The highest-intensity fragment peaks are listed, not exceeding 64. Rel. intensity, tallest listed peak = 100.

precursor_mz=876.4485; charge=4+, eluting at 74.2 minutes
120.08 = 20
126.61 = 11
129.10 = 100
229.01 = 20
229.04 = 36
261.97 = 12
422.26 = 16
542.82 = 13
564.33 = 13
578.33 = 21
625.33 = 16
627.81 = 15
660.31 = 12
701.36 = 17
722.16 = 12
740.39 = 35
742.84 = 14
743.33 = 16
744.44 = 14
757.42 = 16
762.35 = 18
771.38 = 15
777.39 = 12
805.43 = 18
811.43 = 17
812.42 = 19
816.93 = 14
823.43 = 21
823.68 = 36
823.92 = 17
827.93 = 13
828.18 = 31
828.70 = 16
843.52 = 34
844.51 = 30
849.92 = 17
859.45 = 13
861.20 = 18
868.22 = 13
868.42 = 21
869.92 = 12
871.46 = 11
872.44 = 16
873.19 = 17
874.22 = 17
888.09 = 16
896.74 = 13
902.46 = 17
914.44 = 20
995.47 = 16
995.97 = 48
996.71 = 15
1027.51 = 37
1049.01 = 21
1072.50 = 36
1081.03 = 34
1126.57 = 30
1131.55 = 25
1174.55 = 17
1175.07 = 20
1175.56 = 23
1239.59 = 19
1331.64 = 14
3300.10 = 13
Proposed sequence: KGLFRAAVPSGASTGIYEALELRDNDKTRYM[+15.9949]G
Reliability: 0.60
Runners-up: none
Peak labels:
120.08	Imm-F
422.26	b8++
542.82	b11++
578.33	b12++
744.44	b7
757.42	b16++
771.38	y6
843.52	b8
995.47	y16++
1174.55	y20++

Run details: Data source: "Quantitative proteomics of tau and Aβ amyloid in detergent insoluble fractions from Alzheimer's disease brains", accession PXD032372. The sample comes from Homo sapiens. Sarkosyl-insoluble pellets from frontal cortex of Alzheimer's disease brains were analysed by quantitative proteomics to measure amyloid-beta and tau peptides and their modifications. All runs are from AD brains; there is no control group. Recorded for this sample: material: frontal cortex; clinical group: Alzheimer's disease. Protein cleavage by Lys-N. Spectra from Orbitrap Eclipse, fragmentation method HCD.